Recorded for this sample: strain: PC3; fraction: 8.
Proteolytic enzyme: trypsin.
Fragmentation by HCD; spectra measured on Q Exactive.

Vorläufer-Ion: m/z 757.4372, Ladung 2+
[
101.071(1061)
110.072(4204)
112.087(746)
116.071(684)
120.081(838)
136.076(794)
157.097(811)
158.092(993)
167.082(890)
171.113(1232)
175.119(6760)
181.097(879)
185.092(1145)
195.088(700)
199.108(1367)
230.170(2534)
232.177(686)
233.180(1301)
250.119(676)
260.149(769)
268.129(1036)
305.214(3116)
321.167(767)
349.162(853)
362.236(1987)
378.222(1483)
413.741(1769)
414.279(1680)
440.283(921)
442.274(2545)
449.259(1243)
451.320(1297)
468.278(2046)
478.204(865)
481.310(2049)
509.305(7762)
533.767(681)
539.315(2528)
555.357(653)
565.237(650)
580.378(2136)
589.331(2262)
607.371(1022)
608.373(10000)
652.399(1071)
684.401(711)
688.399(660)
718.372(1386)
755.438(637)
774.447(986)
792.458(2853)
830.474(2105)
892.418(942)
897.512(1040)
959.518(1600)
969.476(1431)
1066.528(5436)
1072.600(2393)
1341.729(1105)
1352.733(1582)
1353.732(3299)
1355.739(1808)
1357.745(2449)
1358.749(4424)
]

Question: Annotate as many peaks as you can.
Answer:
y1 +R 175.119
y6 688.399
y8 +AA 830.474
y9 +E 959.518
y10 +L 1072.600
b1 +[TMTpro]-H 442.274
b2 +L 555.357
b3 +E 684.401
b4 +A 755.438
b5++ +A 413.741
b6 +A 897.512
b6++ 449.259
y1-NH3 158.092
a1 414.279
immonium H 110.072
immonium R-NH3 112.087
tag ion 305.214

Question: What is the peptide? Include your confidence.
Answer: [TMTpro]-HLEAAALLSER
Reliability: very high, 99%

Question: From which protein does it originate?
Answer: tRNA (adenine(58)-N(1))-methyltransferase non-catalytic subunit TRM6 (TRMT6, Q9UJA5), residues 357 to 367.

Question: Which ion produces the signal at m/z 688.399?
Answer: m/z 688.399 is y6: the last 6 residues (ALLSER), charge 1+.

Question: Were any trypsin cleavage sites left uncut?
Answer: No, none.

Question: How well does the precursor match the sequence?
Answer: The error is +0.9 ppm, given a calculated m/z of 757.4365.